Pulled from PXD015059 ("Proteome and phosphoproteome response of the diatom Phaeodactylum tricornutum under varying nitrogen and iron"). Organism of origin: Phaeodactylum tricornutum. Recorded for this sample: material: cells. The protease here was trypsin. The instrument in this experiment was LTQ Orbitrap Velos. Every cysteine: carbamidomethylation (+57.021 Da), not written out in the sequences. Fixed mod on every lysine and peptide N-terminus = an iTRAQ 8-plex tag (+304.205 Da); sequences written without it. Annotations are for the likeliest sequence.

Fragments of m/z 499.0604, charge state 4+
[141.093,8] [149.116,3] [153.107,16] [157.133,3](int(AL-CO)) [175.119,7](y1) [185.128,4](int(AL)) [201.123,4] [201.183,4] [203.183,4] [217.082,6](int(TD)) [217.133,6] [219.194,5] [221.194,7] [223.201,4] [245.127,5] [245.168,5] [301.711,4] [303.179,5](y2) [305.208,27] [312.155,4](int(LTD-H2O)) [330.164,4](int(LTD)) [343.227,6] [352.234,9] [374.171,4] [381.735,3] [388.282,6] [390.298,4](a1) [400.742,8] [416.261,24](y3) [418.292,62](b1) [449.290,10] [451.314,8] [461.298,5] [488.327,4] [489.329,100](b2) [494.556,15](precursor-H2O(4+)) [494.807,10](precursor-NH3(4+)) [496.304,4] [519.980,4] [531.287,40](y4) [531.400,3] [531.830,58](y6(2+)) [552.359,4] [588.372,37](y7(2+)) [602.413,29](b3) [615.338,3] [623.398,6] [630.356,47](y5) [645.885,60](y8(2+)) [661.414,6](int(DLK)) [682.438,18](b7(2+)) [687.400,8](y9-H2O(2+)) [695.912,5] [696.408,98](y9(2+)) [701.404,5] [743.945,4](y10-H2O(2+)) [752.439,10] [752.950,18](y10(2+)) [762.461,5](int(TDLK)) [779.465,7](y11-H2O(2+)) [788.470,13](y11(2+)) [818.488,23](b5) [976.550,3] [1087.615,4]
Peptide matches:
- LALTDLKVDIQR, probability 0.99
Molecular formula: C75[13C]14H157N23[15N]2O25 | Theoretical neutral mass: 1992.2193 Da | Intensity explained: 77% | Protein: Large ribosomal subunit protein eL14 domain-containing protein (PTTT1_LOCUS45614, A0A8J9SEM6) | Residues: 57-68 | Species: Phaeodactylum tricornutum